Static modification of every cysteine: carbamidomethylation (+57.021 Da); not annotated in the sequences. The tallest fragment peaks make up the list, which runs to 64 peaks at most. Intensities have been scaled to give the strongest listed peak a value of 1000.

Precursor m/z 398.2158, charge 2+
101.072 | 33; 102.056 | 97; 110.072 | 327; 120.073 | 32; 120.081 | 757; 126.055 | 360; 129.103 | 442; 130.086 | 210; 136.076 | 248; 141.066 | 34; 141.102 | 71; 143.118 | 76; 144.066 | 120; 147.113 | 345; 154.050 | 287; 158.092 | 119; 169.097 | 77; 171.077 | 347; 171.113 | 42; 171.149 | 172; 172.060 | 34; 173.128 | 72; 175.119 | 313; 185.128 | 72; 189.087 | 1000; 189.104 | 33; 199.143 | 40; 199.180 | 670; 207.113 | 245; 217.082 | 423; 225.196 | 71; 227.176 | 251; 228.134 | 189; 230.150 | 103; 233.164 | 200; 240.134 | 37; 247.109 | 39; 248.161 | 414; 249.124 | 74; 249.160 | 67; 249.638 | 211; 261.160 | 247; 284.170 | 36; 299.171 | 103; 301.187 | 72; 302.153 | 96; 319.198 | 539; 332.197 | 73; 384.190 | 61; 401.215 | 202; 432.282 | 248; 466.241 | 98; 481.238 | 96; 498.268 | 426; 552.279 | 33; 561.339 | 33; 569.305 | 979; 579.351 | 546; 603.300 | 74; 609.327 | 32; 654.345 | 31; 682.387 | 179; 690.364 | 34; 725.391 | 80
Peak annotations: 147.113 [y1 +K], 248.161 [y2 +T], 319.198 [y3 +A], 432.282 [y4 +L], 579.351 [y5 +F], 217.082 [b2 +SE], 129.103 [y1-18], 130.086 [y1-17], 230.150 [y2-18], 301.187 [y3-18], 561.339 [y5-18], 189.087 [a2], 332.197 [internal FLA], 102.056 [imm. E], 120.081 [imm. F]
Candidate: SEFLATK (0.99)
Modified residues: none
Molecular formula: C36H58N8O12
Precursor error: -0.5 ppm
Share of listed intensity explained: 41%
Backbone bonds with an ion: 5 of 6
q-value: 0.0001

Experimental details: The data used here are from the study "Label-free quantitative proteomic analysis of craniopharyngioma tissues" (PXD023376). The sample under study is from Homo sapiens. Experimental condition: material: tumor tissue; clinical group: adamantinomatous craniopharyngioma. Proteolytic enzyme: trypsin. MS instrument: Q Exactive Plus | fragmentation: HCD.